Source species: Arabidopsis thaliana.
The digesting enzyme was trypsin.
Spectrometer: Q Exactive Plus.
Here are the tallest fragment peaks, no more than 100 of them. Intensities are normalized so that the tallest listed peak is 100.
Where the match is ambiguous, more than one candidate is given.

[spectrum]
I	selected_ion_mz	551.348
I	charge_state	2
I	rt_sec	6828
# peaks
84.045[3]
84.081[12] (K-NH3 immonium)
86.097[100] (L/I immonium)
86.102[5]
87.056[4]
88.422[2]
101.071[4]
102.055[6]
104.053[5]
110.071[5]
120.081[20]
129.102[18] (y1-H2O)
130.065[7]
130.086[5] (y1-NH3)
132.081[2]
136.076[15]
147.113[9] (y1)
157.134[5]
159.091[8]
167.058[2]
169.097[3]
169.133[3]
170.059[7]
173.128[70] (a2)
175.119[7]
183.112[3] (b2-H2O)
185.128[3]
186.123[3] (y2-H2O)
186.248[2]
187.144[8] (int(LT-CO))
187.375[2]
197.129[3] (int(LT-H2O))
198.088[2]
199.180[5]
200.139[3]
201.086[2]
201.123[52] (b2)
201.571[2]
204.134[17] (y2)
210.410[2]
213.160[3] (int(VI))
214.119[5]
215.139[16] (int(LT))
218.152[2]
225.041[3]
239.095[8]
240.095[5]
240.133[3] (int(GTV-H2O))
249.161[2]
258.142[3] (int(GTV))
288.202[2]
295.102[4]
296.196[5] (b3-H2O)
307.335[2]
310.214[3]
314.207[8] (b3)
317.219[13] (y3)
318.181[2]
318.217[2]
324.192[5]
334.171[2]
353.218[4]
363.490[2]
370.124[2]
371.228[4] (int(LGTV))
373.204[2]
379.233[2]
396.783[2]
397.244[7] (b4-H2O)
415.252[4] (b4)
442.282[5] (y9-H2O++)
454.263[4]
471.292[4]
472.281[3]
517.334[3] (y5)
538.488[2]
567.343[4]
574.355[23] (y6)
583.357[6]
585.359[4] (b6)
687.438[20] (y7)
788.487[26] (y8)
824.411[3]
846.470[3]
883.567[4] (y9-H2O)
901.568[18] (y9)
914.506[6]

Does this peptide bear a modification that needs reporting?
The answer is no.

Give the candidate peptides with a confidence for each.
1) SLLTLGTVIGK [very high]